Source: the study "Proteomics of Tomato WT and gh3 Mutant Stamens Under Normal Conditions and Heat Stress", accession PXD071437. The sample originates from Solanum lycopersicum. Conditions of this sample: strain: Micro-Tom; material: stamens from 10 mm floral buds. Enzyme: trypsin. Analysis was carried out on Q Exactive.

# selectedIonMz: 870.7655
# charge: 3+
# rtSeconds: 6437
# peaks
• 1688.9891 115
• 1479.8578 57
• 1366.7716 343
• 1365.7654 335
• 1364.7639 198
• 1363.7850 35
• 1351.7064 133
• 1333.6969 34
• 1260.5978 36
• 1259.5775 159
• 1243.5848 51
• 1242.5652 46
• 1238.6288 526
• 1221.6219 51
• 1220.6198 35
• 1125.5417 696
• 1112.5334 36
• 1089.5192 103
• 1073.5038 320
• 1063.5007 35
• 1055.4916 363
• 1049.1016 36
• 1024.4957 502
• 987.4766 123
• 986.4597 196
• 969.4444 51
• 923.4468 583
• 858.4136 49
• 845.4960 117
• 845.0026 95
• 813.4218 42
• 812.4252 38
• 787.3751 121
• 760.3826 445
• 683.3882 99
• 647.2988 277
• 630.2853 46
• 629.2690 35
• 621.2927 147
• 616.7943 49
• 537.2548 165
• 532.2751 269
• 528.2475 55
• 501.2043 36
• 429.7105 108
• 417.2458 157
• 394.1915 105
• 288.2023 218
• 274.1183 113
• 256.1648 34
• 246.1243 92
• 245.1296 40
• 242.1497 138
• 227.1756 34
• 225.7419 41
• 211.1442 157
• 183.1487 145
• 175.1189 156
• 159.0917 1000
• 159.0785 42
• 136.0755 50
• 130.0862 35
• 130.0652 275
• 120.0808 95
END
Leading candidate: FPISNNNAQSWLLTTYLDDELR
Conf.: 98%
Runners-up: none close
Modifications: none; Formula: C117H176N30O38; Calculated monoisotopic mass: 2609.2762 Da; Cleavages seen: 16 of 21; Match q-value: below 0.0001; Taxon: Solanum lycopersicum; Neutral mass: 2609.275 Da; Residues whose order the peaks leave open: F1-P2, I3-N7
Ions assigned:
mz,ion
120.0808,immonium F
136.0755,immonium Y
159.0917,immonium W
175.1189,y1
183.1487,PI-CO internal
211.1442,PI internal
227.1756,LL internal
245.1296,b2
246.1243,SW-CO internal
274.1183,SW internal
288.2023,y2
417.2458,y3
532.2751,y4
647.2988,y5
760.3826,y6
787.3751,b7
858.4136,b8
923.4468,y7
969.4444,b9-NH3
986.4597,b9
1024.4957,y8
1055.4916,b10-H2O
1073.5038,b10
1125.5417,y9
1220.6198,y10-H2O
1221.6219,y10-H2O isotope
1238.6288,y10
1242.5652,b11-NH3
1259.5775,b11
1333.6969,y11-H2O
1351.7064,y11